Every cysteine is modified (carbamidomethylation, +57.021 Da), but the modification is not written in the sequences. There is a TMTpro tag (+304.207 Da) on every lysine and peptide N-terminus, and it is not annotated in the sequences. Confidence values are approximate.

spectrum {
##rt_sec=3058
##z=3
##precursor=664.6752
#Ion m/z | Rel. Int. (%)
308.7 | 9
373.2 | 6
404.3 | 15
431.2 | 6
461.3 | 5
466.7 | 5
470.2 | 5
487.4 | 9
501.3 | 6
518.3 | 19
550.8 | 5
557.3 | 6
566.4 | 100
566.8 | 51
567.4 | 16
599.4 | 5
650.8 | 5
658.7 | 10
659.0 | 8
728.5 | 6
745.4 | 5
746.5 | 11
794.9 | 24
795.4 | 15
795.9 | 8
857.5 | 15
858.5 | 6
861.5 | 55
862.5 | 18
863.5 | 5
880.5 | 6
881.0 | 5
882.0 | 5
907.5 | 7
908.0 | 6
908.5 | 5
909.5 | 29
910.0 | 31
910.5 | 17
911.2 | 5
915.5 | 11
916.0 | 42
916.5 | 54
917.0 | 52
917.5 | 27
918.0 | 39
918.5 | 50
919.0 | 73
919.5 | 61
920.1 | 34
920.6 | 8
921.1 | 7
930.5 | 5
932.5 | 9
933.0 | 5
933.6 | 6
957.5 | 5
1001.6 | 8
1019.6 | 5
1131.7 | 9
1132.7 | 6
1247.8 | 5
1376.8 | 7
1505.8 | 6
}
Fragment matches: y4 487.4; y6 745.4; y6++ 373.2; y10 1131.7; y10++ 566.4; y15++ 794.9; b1 404.3; b2 461.3; b3 518.3; b5 746.5; b6 861.5; b7 932.5; b8 1019.6; b10 1247.8; b11 1376.8; b12 1505.8; b15++ 909.5; y5-NH3 599.4; y7-NH3 857.5; y10-H2O++ 557.3; b7-NH3 915.5; b8-H2O 1001.6; b9-H2O++ 550.8; prec-H2O+++ 658.7; y7-NH3 isotope 858.5; b6 isotope 862.5; y10 isotope 1132.7
Potential peptides: {"VGGPMDASVEEEGVRR": "99%"}
Modified residues: only the fixed ones; Molecular formula: C76[13C]7H139N23[15N]2O29S; Monoisotopic mass: 1991.0067 Da; Error: -1.5 ppm; Share of listed intensity explained: 37%; Bonds covered: 11 of 15; From protein: Cystatin-C (CST3, O19092); Position in protein: 36-51; Species: Macaca mulatta; Precursor neutral mass: 1991.004 Da

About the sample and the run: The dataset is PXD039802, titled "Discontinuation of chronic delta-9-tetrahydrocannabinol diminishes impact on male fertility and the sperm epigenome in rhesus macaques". Sample: Macaca mulatta. Conditions of this sample: run type: fraction series; material: seminal fluid; mixed conditions: pre-THC, moderate THC, heavy THC and post-discontinuation samples plus pooled reference. The protease used was trypsin. The data come from Orbitrap Fusion. Fragment m/z values are accurate only to about 0.5.